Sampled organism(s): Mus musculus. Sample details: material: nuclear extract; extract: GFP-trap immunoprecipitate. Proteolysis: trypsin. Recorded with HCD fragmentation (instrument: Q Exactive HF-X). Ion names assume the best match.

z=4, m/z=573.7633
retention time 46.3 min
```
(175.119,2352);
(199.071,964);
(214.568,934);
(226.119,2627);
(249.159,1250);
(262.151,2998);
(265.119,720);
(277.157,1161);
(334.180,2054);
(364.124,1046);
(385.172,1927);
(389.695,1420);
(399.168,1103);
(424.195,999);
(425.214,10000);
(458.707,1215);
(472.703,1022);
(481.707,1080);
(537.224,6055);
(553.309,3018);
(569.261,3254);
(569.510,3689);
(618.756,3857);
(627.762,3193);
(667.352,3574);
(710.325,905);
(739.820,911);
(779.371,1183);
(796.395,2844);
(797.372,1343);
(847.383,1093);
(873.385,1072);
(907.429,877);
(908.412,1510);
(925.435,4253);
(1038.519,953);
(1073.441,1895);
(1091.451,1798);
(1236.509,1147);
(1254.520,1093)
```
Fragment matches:
- y1, 175.119
- y2, 262.151
- y3, 425.214
- y4, 553.309
- y4^2, 277.157
- y5, 667.352
- y5^2, 334.180
- y6, 796.395
- y7, 925.435
- y8, 1038.519
- b8^2, 481.707
- b9, 1091.451
- b10, 1254.520
- b10^2, 627.762
- y6-NH3, 779.371
- y6-H2O^2, 389.695
- y7-H2O, 907.429
- y7-NH3, 908.412
- b3-H2O, 364.124
- b7-H2O^2, 399.168
- b8-H2O^2, 472.703
- b9-H2O, 1073.441
- b9-H2O^2, 537.224
- b10-H2O, 1236.509
- b10-H2O^2, 618.756
- b12-H2O^2, 739.820
- parent-H2O^4, 569.261
- parent-NH3^4, 569.510
Ranking:
  EDHGRGYFEYIEENKYSR	almost certain, 99%
PTMs: none | Chemical formula: C101H142N28O34 | Calculated mass: 2291.0243 Da | Error: -0.1 ppm | Intensity explained: 82% | From protein: Heterogeneous nuclear ribonucleoprotein U (Hnrnpu, Q8VEK3) | Protein positions: 227-244 | Precursor neutral mass: 2291.024 Da | Stretches of unproven order: E1-F8